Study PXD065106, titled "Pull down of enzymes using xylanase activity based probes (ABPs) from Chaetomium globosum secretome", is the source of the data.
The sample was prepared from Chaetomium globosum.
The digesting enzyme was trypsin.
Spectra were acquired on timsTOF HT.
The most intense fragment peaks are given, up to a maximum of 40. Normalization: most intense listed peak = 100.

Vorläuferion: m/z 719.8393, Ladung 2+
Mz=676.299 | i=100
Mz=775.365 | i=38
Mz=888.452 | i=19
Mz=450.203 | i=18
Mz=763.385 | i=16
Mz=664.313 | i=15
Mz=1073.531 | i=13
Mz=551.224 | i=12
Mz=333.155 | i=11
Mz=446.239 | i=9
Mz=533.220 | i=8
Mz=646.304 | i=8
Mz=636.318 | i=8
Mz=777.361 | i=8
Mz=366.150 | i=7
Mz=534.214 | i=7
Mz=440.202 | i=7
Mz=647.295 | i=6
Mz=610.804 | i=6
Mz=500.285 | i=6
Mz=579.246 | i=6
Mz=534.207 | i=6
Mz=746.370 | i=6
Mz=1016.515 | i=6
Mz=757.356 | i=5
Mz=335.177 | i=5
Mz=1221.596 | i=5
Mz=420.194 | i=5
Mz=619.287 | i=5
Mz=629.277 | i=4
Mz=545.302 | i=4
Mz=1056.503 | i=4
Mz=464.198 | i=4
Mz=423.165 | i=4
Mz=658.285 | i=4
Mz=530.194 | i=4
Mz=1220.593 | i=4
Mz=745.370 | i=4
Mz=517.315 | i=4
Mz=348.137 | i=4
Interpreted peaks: 676.299 [y6], 775.365 [y7], 888.452 [y8], 450.203 [y4], 763.385 [b7], 664.313 [b6], 1073.531 [y10], 551.224 [b5], 333.155 [FGQ internal], 446.239 [FGQL internal], 533.220 [b5-H2O], 646.304 [b6-H2O], 636.318 [a6], 366.150 [b3], 647.295 [b6-NH3], 610.804 [y11++], 579.246 [y5], 534.207 [b5-NH3], 1016.515 [y9], 757.356 [y7-H2O], 335.177 [y3], 1221.596 [y11 M+1], 1056.503 [y10-NH3], 464.198 [MFGQ internal], 423.165 [b4], 658.285 [y6-H2O], 530.194 [PEN(deam)GM internal], 1220.593 [y11], 745.370 [b7-H2O], 348.137 [b3-H2O]
Candidate: SMFGQLVPEN(deam)GMK
ID confidence: 98%
PTMs: deamidation on N10
Monoisotopic mass: 1437.6632 Da
Error: +0.6 ppm
Share of listed intensity explained: 87%
Bonds covered: 9 of 12
Observed mass: 1437.664 Da
Residues the ladder does not order: S1-M2, G11-K13